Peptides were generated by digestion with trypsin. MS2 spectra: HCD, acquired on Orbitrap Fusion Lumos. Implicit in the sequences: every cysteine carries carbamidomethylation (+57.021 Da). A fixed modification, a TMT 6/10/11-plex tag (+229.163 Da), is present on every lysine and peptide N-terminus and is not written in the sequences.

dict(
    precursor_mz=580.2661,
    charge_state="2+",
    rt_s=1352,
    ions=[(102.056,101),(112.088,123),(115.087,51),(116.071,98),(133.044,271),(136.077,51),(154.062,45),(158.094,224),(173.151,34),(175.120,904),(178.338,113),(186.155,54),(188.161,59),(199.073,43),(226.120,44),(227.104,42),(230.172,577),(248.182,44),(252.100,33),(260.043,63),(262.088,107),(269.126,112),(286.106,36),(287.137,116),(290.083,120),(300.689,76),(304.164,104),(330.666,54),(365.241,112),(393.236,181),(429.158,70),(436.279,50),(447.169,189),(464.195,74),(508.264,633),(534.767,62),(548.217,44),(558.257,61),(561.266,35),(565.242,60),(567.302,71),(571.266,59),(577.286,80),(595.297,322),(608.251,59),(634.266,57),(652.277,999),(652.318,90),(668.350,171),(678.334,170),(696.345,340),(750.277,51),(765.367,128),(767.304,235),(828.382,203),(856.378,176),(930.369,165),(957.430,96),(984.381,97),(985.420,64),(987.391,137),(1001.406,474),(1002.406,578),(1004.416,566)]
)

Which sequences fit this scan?
- YDSTCER, 0.99

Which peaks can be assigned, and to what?
102.056,immonium E
112.088,immonium R-NH3
133.044,immonium C(cam)
136.077,immonium Y
158.094,y_1-NH3
175.120,y_1
230.172,cleaved tag
262.088,int TC
287.137,y_2-NH3
290.083,int CE
304.164,y_2
365.241,a_1
393.236,b_1
447.169,y_3-NH3
464.195,y_3
508.264,b_2
548.217,y_4-NH3
565.242,y_4
567.302,a_3
571.266,precursor-H2O 2+
577.286,b_3-H2O
595.297,b_3
634.266,y_5-H2O
652.277,y_5
668.350,a_4
678.334,b_4-H2O
696.345,b_4
750.277,y_6-NH3
767.304,y_6
828.382,a_5
856.378,b_5
957.430,a_6
985.420,b_6

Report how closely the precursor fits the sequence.
The calculated m/z comes out at 580.2662, for an error of -0.2 ppm.